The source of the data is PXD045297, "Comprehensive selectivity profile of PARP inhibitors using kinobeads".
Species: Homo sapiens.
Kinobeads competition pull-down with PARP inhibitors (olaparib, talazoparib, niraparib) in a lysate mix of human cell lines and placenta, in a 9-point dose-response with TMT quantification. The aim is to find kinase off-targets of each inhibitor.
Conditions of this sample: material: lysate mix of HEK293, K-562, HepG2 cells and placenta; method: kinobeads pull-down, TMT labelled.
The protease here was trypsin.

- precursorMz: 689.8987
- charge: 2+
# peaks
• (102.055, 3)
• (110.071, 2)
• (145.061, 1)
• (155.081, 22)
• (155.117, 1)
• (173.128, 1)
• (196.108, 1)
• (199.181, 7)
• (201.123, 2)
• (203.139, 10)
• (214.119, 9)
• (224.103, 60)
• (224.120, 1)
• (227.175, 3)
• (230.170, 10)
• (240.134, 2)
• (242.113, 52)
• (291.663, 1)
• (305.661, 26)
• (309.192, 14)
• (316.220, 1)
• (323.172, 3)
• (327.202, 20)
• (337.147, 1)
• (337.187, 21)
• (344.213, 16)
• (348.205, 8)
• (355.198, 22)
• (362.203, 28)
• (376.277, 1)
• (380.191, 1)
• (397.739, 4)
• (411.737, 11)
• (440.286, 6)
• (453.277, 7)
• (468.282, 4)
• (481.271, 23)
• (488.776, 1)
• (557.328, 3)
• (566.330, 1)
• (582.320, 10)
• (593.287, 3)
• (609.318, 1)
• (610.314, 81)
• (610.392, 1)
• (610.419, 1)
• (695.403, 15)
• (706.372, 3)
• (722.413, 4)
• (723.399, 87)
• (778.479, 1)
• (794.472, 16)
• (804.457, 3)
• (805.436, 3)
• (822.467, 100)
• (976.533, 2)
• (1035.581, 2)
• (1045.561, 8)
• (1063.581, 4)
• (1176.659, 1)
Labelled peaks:
  203.14 y2+
  316.22 y3+
  557.33 y6+
  1035.58 y10+
  344.21 b1+
  481.27 b2+
  610.31 b3+
  723.40 b4+
  822.47 b5+
  411.74 b5++
  976.53 b7+
  488.78 b7++
  1063.58 b8+
  1176.66 b9+
  593.29 b3-NH3+
  706.37 b4-NH3+
  804.46 b5-H2O+
  805.44 b5-NH3+
  1045.56 b8-H2O+
  453.28 a2+
  582.32 a3+
  695.40 a4+
  794.47 a5+
  145.06 int(GS)
  155.08 int(PG)
  173.13 int(SL-CO)
  199.18 int(LI-CO)
  201.12 int(SL)
  224.10 int(PGS-H2O)
  227.18 int(LI)
  242.11 int(PGS)
  355.20 int(PGSL)
  380.19 int(HEI)
  468.28 int(PGSLI)
  102.06 imm(E)
  110.07 imm(H)
  230.17 cleaved tag
Proposed peptides:
1. [+229.1629]-NHEIVPGSLIA	99%
Modified residues: a TMT 6/10/11-plex tag on the N-terminus | Formula: C59[13C]4H104N15[15N]O18 | Calculated monoisotopic mass: 1377.7819 Da | Bond coverage: 8 of 10 | Protein match: Serine/threonine-protein kinase RIO2 (RIOK2, Q9BVS4) | Organism: Homo sapiens | Precursor neutral mass: 1377.783 Da | Order not shown by the fragments: P6-G7, I10-A11